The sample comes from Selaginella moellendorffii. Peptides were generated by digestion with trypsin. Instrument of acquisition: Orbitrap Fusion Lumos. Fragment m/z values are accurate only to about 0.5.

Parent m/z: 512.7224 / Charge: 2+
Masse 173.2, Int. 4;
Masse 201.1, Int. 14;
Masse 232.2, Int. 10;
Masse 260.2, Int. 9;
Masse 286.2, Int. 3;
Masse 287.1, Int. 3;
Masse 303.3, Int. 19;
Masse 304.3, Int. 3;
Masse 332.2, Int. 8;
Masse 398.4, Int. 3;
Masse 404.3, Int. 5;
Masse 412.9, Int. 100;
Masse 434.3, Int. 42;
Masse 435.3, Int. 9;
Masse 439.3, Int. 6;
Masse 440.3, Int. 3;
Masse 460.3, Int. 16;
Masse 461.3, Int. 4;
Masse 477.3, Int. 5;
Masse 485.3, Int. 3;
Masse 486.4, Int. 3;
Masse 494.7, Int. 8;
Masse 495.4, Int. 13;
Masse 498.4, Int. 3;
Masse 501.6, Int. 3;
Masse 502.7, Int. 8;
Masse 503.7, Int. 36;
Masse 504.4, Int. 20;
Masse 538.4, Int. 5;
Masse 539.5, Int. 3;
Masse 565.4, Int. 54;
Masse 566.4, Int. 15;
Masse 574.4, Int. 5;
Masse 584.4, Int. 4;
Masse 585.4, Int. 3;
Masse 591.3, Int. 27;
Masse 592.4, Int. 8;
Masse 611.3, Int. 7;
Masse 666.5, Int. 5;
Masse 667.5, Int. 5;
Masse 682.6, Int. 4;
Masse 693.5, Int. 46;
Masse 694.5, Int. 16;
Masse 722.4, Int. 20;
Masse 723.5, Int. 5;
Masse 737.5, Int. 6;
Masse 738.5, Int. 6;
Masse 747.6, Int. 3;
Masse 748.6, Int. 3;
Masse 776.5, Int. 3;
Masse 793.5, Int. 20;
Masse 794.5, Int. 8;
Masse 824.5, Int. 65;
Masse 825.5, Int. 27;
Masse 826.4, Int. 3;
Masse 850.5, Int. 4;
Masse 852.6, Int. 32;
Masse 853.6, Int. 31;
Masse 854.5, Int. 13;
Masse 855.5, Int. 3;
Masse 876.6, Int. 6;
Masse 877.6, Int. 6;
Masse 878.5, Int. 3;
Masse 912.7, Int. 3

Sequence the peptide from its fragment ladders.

Precursor neutral mass is 1023.430 Da (m/z 512.7224, charge state 2+).

y ions: C-terminus first, starting mass water plus a proton (19.018):
y2 232.2: +213.2 = a mass that would fit G + R, or N + V
y3 303.3: +71.1 = A
y4 434.3: +131.0 = M
y5 565.4: +131.1 = M
y6 693.5: +128.1 = K/Q
y7 824.5: +131.0 = M
What remains between the final y ion and the whole peptide (MH+)? 199.9 = a mass that would fit A + E, or C + P, or L/I + S, or T + V

b ladder, read from the N-terminal end, beginning with a proton (1.007):
b2 201.1: +200.1 = a mass that would fit A + E, or C + P, or L/I + S, or T + V
b3 332.2: +131.1 = M
b4 460.3: +128.1 = K/Q
b5 591.3: +131.0 = M
b6 722.4: +131.1 = M
b7 793.5: +71.1 = A
b8 850.5: +57.0 = G
Last b -> MH+ - H2O (whole peptide): 155.9 = R

So far the sequence reads {200.1}M(K/Q)MMAGR, with masses in place of the unread parts.

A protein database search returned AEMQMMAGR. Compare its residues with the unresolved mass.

AE weighs 200.080, for the gap of 200.1.
Whole peptide: calculated 1023.430 Da, measured 1023.430.

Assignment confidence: 99%
What each peak is: y7++ = 412.9; y7 = 824.5; y5 = 565.4; y6 = 693.5; y4 = 434.3; parent-H2O++ = 503.7; b5 = 591.3; y7 M+1 = 825.5; b7 = 793.5; b6 = 722.4; y3 = 303.3; y6 M+1 = 694.5; b4 = 460.3; y5 M+1 = 566.4; b2 = 201.1; y2 = 232.2; y4 M+1 = 435.3; b7 M+1 = 794.5; b3 = 332.2; b5 M+1 = 592.4; b6 M+1 = 723.5; b5-NH3 = 574.4; y8++ = 477.3; b8 = 850.5; a2 = 173.2; b4 M+1 = 461.3